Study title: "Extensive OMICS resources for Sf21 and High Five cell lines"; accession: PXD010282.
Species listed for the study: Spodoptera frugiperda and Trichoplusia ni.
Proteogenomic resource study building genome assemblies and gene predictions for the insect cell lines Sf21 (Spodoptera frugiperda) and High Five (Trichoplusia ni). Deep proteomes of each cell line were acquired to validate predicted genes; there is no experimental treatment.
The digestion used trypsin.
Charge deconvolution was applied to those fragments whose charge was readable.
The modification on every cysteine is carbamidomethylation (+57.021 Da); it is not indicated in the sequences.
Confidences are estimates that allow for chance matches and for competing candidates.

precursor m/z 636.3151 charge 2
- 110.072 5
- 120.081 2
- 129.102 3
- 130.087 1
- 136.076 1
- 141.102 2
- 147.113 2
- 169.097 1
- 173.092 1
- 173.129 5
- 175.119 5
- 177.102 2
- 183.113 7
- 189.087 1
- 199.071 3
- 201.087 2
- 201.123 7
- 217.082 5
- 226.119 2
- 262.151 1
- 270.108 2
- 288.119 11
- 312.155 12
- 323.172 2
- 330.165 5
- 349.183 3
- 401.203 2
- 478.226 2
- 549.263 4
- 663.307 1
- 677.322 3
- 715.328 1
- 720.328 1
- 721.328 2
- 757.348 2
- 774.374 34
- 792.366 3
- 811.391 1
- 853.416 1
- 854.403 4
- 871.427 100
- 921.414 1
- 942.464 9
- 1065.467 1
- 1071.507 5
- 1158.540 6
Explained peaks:
- 175.119: y1
- 262.151: y2
- 349.183: y3
- 478.226: y4
- 549.263: y5
- 677.322: y6
- 774.374: y7
- 871.427: y8
- 942.464: y9
- 1071.507: y10
- 1158.540: y11
- 201.123: b2
- 330.165: b3
- 401.203: b4
- 757.348: y7-17
- 853.416: y8-18
- 854.403: y8-17
- 183.113: b2-18
- 312.155: b3-18
- 173.129: a2
- 141.102: internal-AP-28
- 169.097: internal-AP
- 173.092: internal-EA-28
- 189.087: internal-SE-28
- 199.071: internal-SE-18
- 201.087: internal-EA
- 217.082: internal-SE
- 226.119: internal-PQ
- 270.108: internal-SEA-18
- 288.119: internal-SEA
- 323.172: internal-PPQ
Assignment: ISEAPPQAESSR (99%)
Elemental formula: C52H86N16O21; Calculated mass: 1270.6153 Da; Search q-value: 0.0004; Protein's organism: Spodoptera frugiperda; Stretches of unproven order: none